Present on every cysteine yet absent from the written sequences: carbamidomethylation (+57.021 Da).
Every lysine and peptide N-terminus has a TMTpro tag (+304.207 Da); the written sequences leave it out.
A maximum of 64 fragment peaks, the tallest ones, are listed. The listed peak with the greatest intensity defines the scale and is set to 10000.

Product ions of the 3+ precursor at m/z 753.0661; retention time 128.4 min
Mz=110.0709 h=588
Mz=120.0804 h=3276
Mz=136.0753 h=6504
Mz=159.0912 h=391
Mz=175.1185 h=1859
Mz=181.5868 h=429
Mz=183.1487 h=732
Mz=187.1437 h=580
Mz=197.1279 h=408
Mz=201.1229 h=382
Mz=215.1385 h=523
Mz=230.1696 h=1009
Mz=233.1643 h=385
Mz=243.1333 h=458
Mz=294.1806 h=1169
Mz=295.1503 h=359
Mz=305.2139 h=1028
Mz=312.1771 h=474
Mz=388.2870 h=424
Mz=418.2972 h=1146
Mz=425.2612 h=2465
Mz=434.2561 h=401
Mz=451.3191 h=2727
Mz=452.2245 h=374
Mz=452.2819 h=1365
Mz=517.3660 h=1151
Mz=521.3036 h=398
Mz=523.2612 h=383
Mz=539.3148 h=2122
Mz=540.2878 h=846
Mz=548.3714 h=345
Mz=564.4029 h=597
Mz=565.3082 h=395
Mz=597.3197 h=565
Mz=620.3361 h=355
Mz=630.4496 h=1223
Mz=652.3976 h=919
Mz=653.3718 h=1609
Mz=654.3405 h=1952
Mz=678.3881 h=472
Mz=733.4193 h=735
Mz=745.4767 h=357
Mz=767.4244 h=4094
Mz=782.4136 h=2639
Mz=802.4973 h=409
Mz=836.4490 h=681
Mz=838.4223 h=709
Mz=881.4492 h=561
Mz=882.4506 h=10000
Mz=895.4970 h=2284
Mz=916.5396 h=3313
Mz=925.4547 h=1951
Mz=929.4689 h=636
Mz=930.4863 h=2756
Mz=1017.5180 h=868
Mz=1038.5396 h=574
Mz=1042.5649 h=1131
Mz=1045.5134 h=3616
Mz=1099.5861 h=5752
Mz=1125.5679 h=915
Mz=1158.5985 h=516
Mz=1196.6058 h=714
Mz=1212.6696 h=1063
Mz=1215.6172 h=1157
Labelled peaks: 175.1185 -> y_1 +R; 312.1771 -> y_2 +H; 425.2612 -> y_3 +L; 540.2878 -> y_4 +D; 653.3718 -> y_5 +L; 782.4136 -> y_6 +E; 895.4970 -> y_7 +L; 1042.5649 -> y_8 +F; 1099.5861 -> y_9 +G; 1212.6696 -> y_10 +L; 452.2819 -> b_1 +F; 539.3148 -> b_2 +S; 652.3976 -> b_3 +L; 767.4244 -> b_4 +D; 882.4506 -> b_5 +D; 1045.5134 -> b_6 +Y; 1158.5985 -> b_7 +L; 1215.6172 -> b_8 +G; 295.1503 -> y_2-17; 523.2612 -> y_4-17; 521.3036 -> b_2-18; 1017.5180 -> a_6; 201.1229 -> int SL; 215.1385 -> int LE-28; 243.1333 -> int LE; 110.0709 -> imm H; 120.0804 -> imm F; 136.0753 -> imm Y; 305.2139 -> tag ion
Candidates, best first:
1. FSLDDYLGFLELDLHR [99%]
Mass error: +0.6 ppm; Share of listed intensity explained: 65%; Cleavages seen: 15 of 15; From protein: Myoferlin (Myof, Q69ZN7)

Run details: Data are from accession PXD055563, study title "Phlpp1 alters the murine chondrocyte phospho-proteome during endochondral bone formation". Species sampled: Mus musculus. Sample conditions: material: chondrocytes; extract: total protein (unenriched); fraction: 01. The peptides result from digestion with trypsin. The mass spectrometer was Orbitrap Fusion Lumos.